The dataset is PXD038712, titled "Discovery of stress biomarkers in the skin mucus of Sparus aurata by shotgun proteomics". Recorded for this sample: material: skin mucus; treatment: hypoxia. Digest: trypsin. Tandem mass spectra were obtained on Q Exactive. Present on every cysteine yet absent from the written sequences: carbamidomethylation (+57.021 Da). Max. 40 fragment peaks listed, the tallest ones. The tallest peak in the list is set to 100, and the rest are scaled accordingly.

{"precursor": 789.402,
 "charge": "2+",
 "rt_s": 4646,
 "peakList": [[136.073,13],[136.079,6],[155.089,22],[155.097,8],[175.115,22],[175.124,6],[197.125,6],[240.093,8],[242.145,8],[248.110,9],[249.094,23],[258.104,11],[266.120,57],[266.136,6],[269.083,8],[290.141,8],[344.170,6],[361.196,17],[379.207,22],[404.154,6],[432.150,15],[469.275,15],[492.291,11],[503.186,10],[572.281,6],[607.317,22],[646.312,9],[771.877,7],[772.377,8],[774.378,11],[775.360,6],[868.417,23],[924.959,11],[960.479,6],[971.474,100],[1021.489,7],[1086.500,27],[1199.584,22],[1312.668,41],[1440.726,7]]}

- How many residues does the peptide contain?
  Number of residues: 13.

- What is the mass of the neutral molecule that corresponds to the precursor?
  1576.789 Da, i.e. (m/z − 1.00728) × 2.

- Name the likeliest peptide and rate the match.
  HQLIDPVENLEDR 99%

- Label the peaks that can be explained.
  175.115 -> y1; 248.110 -> b2-H2O; 249.094 -> b2-NH3; 266.120 -> b2; 290.141 -> y2; 361.196 -> b3-H2O; 379.207 -> b3; 492.291 -> b4; 607.317 -> b5; 646.312 -> y5; 775.360 -> y6; 971.474 -> y8; 1086.500 -> y9; 1199.584 -> y10; 1312.668 -> y11; 1440.726 -> y12

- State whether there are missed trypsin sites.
  No missed sites.

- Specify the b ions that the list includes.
  b2, b3, b4 and b5.